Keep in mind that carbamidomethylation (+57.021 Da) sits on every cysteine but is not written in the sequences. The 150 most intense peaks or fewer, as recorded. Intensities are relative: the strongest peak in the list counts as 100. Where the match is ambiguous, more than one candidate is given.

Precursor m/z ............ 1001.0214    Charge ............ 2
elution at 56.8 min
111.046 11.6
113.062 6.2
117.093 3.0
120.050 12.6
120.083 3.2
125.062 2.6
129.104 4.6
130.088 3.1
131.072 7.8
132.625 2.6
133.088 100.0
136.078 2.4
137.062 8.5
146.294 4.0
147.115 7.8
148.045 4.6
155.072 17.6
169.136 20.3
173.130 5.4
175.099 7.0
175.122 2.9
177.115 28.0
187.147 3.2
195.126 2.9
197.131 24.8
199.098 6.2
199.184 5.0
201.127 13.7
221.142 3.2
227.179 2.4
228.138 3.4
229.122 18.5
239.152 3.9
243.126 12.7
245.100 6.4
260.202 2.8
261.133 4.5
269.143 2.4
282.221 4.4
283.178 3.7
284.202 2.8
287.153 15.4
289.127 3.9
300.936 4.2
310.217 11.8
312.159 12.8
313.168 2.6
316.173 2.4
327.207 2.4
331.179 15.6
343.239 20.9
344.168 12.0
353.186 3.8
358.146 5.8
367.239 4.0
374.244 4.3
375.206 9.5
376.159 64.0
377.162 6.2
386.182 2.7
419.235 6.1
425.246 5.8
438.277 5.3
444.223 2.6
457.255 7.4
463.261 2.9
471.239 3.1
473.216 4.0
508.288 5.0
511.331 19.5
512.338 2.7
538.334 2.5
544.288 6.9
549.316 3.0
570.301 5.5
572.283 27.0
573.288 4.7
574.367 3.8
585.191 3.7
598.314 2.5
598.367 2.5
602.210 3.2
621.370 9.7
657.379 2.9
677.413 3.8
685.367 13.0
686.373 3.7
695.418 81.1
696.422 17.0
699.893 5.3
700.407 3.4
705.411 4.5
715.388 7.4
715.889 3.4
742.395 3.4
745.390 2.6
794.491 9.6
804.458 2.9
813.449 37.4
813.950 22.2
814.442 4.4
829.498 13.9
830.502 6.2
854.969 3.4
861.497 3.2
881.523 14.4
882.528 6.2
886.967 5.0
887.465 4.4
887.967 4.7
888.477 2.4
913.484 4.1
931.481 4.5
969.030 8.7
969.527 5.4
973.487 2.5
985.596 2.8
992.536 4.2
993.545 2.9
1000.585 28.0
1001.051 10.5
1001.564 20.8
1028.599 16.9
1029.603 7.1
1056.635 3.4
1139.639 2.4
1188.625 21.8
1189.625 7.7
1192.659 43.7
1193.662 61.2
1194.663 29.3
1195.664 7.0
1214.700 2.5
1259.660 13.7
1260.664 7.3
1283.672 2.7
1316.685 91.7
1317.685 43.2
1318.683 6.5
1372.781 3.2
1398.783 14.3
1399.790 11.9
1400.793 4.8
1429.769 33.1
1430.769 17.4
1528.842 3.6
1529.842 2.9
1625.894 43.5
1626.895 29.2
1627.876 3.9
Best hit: DLM(ox)PVIGACFSVPSPAPVK
Confidence in the match: 0.90
Mods: oxidation on M3 | Calculated mass: 2000.0111 Da | Precursor error: +8.6 ppm | Intensity explained: 57% | Cleavages seen: 15 of 18 | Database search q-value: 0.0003 | Protein match: 4-hydroxy-tetrahydrodipicolinate synthase (dapA, A0A2X0RXX7) | Position in protein: 236-254 | Organism: Brochothrix thermosphacta | Observed mass: 2000.028 Da
Explained peaks:
1316.685  y13
695.418  y7
376.159  b3
1625.894  y16
1317.685  y13 M+1
813.449  y16++
1429.769  y14
1626.895  y16 M+1
572.283  b5
197.131  internal PV
813.950  y16++ M+1
1188.625  y11
343.239  y3
169.136  internal PV-CO
511.331  y5
229.122  b2
1430.769  y14 M+1
696.422  y7 M+1
1028.599  y10
881.523  y9
1259.660  y12
201.127  a2
685.367  b6
312.159  b3-CH4SO
344.168  internal M(ox)PV
310.217  internal PVI
621.370  b6-CH4SO
794.491  y8
969.030  parent-CH4SO++
147.115  y1
1189.625  y11 M+1
457.255  internal LM(ox)PV
715.388  y14++
1260.664  y12 M+1
1029.603  y10 M+1
544.288  a5
1318.683  y13 M+2
245.100  internal M(ox)P
882.528  y9 M+1
377.162  b3 M+1
358.146  b3-H2O
969.527  parent-CH4SO++ M+1
438.277  internal PVIGA
508.288  b5-CH4SO
886.967  y17++
573.288  b5 M+1
887.967  y17++ M+2
129.104  y1-H2O
887.465  y17++ M+1
473.216  b4
367.239  internal PVIG
677.413  y7-H2O
353.186  internal PSPA
686.373  b6 M+1
1528.842  y15
715.889  y14++ M+1
742.395  b7
854.969  y17-CH4SO++
120.083  Imm-F
130.088  y1-NH3
1529.842  y15 M+1
512.338  y5 M+1
598.314  internal PVIGAC
598.367  y6

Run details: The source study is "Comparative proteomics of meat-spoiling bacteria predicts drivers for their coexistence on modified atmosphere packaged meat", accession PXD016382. Recorded for this sample: material: bacterial cells; medium: meat simulation medium; time: exponential growth phase. For digestion, trypsin was used. Mass spectrometer Q Exactive HF-X, fragmentation HCD.